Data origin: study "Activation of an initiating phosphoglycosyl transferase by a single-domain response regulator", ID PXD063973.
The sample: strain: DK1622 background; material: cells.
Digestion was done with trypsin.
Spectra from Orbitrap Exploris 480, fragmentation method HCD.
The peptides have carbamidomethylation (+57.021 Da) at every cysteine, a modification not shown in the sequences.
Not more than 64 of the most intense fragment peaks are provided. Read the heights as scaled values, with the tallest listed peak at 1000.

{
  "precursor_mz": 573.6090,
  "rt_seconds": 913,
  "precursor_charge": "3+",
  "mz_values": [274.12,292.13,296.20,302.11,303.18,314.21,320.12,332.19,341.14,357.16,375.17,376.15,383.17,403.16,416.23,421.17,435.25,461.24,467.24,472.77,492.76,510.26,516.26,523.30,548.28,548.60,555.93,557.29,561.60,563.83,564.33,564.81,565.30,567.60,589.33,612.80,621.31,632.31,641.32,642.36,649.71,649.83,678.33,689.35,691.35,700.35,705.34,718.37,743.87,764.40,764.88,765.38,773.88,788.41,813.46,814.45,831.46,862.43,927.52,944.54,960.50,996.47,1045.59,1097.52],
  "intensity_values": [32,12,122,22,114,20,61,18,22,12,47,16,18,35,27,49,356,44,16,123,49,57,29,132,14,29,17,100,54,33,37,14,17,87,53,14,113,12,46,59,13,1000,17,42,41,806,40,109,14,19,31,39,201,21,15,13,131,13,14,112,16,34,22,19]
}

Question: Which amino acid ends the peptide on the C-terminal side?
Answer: R (arginine).

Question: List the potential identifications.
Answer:
- GDFTGQEDARPLEQR: almost certain, 99%

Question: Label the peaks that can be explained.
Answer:
* 292.13 = a3+
* 302.11 = b3-H2O+
* 303.18 = y2+
* 320.12 = b3+
* 403.16 = b4-H2O+
* 421.17 = b4+
* 435.25 = y7++
* 467.24 = y12+++
* 492.76 = y8++
* 516.26 = y13+++
* 548.28 = y9-H2O++
* 557.29 = y9++
* 567.60 = prec-H2O+++
* 612.80 = y10-NH3++
* 621.31 = y10++
* 641.32 = y11-NH3++
* 642.36 = y5+
* 649.83 = y11++
* 691.35 = y12-H2O++
* 700.35 = y12++
* 764.88 = y13-H2O++
* 765.38 = y13-H2O++ isotope
* 773.88 = y13++